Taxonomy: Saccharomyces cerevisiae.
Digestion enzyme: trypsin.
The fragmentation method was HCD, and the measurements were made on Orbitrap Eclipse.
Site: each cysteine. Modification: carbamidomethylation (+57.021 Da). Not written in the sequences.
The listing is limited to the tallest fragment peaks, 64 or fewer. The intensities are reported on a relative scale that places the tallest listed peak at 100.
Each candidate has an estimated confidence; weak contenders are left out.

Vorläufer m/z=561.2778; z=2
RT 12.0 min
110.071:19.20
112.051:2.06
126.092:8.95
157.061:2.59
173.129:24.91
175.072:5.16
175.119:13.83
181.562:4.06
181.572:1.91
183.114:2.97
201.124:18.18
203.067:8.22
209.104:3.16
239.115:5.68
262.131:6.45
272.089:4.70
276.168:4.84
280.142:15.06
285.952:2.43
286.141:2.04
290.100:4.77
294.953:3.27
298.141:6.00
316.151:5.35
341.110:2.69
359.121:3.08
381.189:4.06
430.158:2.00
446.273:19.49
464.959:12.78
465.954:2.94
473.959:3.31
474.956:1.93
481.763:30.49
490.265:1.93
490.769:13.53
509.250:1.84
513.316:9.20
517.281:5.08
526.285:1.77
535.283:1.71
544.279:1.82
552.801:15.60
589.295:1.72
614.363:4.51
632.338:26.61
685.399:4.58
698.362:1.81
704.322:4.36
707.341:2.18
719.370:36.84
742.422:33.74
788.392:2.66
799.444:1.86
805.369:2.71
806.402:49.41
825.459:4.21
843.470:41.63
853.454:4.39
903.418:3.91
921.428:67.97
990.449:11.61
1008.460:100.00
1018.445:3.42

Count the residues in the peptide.
Its length is 10 residues.

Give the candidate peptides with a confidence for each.
ISDSSADK[Acetyl]TR
Conf.: almost certain, 99%

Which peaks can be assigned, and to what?
m/z 126.092: imm(K(ac)-NH3)
m/z 157.061: internal SS-H2O
m/z 173.129: a2
m/z 175.072: internal SS
m/z 175.119: y1
m/z 183.114: b2-H2O
m/z 201.124: b2
m/z 203.067: internal SD
m/z 272.089: internal SDS-H2O
m/z 276.168: y2
m/z 286.141: internal DK[Acetyl]
m/z 290.100: internal SDS
m/z 298.141: b3-H2O
m/z 316.151: b3
m/z 446.273: y3
m/z 544.279: y4-NH3
m/z 632.338: y5
m/z 719.370: y6
m/z 788.392: y7-H2O
m/z 806.402: y7
m/z 903.418: y8-H2O
m/z 921.428: y8
m/z 990.449: y9-H2O
m/z 1008.460: y9

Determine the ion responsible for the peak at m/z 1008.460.
m/z 1008.460 corresponds to y9, i.e. the last 9 residues (SDSSADKTR), charge 1+.

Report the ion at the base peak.
The signal at m/z 1008.460 is annotated y9: the last 9 residues (SDSSADKTR), charge 1+.

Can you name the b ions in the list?
b2 and b3.